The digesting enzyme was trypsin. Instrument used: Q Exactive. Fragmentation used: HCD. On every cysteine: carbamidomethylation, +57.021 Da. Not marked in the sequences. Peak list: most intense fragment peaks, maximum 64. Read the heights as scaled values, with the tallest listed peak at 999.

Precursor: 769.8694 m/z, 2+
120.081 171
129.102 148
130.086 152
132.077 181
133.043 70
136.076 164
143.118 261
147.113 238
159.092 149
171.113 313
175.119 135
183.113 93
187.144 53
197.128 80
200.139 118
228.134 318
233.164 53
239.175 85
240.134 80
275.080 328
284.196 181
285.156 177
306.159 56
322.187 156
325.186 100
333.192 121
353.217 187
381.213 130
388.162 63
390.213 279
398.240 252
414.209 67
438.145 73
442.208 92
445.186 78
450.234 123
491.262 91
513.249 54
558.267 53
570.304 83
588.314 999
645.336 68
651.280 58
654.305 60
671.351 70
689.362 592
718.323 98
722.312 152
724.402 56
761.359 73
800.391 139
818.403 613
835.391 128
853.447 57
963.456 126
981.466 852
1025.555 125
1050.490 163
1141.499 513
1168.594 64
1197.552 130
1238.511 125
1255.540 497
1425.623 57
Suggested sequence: LGINCYETPTGWK
ID confidence: firm
Mods: only the fixed ones
Formula: C69H103N17O21S
Cleavages seen: 11 of 12
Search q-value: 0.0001
Observed mass: 1537.724 Da
Stretches of unproven order: L1-G2
Ions assigned: 129.102 y1-H2O | 130.086 y1-NH3 | 133.043 imm. C(cam) | 136.076 imm. Y | 143.118 a2 | 147.113 y1 | 159.092 imm. W | 171.113 b2 | 200.139 int(IN-CO) | 228.134 int(IN) | 275.080 int(NC) | 284.196 b3 | 285.156 int(GIN) | 333.192 y2 | 381.213 b4-NH3 | 388.162 int(INC) | 390.213 y3 | 398.240 b4 | 438.145 int(NCY) | 442.208 int(PTGW) | 445.186 int(GINC) | 491.262 y4 | 558.267 b5 | 570.304 y5-H2O | 588.314 y5 | 671.351 y6-H2O | 689.362 y6 | 761.359 precursor-NH3 2+ | 800.391 y7-H2O | 818.403 y7 | 963.456 y8-H2O | 981.466 y8 | 1141.499 y9 | 1238.511 y10-NH3 | 1255.540 y10